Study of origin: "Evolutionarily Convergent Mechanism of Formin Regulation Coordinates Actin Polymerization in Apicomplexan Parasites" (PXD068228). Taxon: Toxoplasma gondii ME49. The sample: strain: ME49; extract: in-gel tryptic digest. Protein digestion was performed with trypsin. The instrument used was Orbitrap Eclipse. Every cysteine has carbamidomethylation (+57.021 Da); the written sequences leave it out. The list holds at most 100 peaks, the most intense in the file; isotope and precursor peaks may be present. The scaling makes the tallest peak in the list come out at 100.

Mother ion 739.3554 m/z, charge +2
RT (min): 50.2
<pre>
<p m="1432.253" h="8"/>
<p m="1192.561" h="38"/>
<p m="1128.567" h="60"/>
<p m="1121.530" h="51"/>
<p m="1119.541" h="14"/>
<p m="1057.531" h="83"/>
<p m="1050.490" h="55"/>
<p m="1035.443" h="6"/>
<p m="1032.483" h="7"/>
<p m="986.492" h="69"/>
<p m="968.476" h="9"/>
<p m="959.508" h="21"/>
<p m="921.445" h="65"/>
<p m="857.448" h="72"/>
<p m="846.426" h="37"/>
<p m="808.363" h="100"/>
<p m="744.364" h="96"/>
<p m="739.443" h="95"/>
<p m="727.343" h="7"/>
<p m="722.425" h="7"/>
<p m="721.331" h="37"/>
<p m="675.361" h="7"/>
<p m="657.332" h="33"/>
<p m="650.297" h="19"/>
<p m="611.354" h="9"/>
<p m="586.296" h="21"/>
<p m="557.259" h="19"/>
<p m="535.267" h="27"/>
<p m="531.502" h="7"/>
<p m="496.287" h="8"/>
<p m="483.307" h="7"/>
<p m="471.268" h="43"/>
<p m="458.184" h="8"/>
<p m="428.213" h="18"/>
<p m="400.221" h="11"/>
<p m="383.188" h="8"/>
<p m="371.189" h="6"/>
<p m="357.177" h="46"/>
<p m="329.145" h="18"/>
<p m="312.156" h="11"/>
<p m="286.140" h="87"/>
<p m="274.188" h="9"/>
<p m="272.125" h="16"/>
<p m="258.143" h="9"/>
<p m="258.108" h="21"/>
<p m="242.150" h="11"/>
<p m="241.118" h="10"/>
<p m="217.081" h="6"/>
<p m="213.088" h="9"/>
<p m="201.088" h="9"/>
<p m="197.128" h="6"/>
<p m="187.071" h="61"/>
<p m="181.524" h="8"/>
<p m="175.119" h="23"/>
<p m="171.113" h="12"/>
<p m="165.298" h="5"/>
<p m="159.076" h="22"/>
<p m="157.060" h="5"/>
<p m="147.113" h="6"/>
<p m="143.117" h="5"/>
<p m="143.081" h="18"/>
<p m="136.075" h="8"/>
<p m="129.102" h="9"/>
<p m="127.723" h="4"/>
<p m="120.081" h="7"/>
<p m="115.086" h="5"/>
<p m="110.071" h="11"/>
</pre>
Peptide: DAVAAELSADNM[+15.9949]VR
Conf.: 99%
Modified residues: oxidation on M12; Molecular formula: C59H100N18O24S; Explained intensity: 76%; Backbone bonds with an ion: 11 of 13; From protein: Aquarius, putative (TGME49_314410, S8G2P7); Location: 382-395; Organism: Toxoplasma gondii; Order taken from the database: D1-A2, N11-M12
Ions assigned: 808.363 y7, 744.364 y7-64, 286.140 b3, 1057.531 y10-64, 857.448 y8-64, 986.492 y9-64, 921.445 y8, 187.071 b2, 1128.567 y11-64, 1050.490 y9, 1121.530 y10, 357.177 b4, 471.268 y4-64, 1192.561 y11, 721.331 y6, 657.332 y6-64, 535.267 y4, 175.119 y1, 159.076 a2, 586.296 y5-64, 650.297 y5, 557.259 b6, 143.081 int AA, 428.213 b5, 272.125 int AAE, 171.113 int AV, 400.221 a5, 242.150 int AVA, 258.143 a3, 201.088 int AE, 274.188 y2, 1032.483 y9-18, 143.117 int AV-28, 115.086 int AA-28